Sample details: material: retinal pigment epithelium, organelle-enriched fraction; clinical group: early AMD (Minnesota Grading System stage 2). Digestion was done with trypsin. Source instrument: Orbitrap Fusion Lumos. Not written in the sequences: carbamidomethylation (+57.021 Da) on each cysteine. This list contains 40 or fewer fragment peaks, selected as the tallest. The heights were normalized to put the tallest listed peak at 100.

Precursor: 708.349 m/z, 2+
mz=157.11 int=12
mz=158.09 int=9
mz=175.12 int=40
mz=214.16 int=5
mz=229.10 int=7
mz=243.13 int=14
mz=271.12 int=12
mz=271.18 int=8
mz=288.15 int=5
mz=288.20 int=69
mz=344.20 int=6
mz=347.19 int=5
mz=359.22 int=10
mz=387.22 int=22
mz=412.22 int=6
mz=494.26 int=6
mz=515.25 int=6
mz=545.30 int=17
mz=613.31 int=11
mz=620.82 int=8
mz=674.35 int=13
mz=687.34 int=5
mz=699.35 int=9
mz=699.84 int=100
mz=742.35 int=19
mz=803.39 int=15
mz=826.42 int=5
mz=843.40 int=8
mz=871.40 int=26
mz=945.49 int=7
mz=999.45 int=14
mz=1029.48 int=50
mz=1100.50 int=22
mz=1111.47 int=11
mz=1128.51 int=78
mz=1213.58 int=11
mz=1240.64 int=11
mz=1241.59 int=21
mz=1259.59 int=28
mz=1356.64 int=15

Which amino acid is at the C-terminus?
R = arginine.

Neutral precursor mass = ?
1414.683 Da, which is the difference m/z − 1.00728 multiplied by 2.

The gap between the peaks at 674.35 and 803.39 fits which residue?
The difference is 129.04, which corresponds to glutamate (E), residue mass 129.04.

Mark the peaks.
157.11 (y1-H2O) | 158.09 (y1-NH3) | 175.12 (y1) | 271.12 (b2-NH3) | 271.18 (y2-NH3) | 288.15 (b2) | 288.20 (y2) | 359.22 (a3) | 387.22 (b3) | 515.25 (y8^2) | 545.30 (y4) | 613.31 (b5) | 674.35 (y5) | 699.35 (prec-H2O^2) | 699.84 (prec-NH3^2) | 742.35 (b6) | 803.39 (y6) | 843.40 (a7) | 871.40 (b7) | 999.45 (b8) | 1029.48 (y8) | 1100.50 (a9) | 1111.47 (b9-NH3) | 1128.51 (b9) | 1259.59 (y10)

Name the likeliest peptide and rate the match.
RMVPEEEQELR
ID confidence: 99%

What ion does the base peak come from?
The m/z 699.84 peak is prec-NH3^2, meaning the whole peptide after loss of ammonia.